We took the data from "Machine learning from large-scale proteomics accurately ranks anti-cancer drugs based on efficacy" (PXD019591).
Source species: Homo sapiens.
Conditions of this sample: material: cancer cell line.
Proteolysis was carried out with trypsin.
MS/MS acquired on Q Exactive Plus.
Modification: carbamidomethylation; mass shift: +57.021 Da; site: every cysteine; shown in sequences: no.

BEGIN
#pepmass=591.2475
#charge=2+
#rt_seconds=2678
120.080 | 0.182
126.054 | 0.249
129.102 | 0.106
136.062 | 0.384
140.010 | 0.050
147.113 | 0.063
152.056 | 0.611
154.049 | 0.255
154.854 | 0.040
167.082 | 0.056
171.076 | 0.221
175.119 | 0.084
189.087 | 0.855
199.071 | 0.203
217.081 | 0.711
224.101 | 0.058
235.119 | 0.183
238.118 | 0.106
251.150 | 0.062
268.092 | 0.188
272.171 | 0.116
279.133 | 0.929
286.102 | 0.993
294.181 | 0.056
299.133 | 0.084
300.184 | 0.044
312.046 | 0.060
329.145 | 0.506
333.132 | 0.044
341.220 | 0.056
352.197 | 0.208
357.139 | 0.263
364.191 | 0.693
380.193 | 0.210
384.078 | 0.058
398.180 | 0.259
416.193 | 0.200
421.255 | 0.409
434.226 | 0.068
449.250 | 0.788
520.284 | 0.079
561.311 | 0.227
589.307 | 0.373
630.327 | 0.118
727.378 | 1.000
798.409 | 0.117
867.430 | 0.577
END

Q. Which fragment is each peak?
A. {"189.087": "a2", "199.071": "b2-H2O", "217.081": "b2", "235.119": "int. HP", "251.150": "int. LH", "279.133": "y2", "286.102": "b3-H3PO4", "352.197": "int. TLH", "357.139": "b4-H3PO4", "364.191": "y6 2+", "384.078": "b3", "398.180": "y3-H2O", "416.193": "y3", "434.226": "y8-H3PO4 2+", "449.250": "int. PTLH", "630.327": "y5", "727.378": "y6", "798.409": "y7", "867.430": "y8-H3PO4"}

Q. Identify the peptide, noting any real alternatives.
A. SES[+79.9663]APTLHPY, 95%

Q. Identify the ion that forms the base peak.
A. m/z 727.378 is identified as y6, representing the last 6 residues (PTLHPY), charge 1+.

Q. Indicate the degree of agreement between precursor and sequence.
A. Referenced to the computed m/z of 591.2474, the error is +0.2 ppm.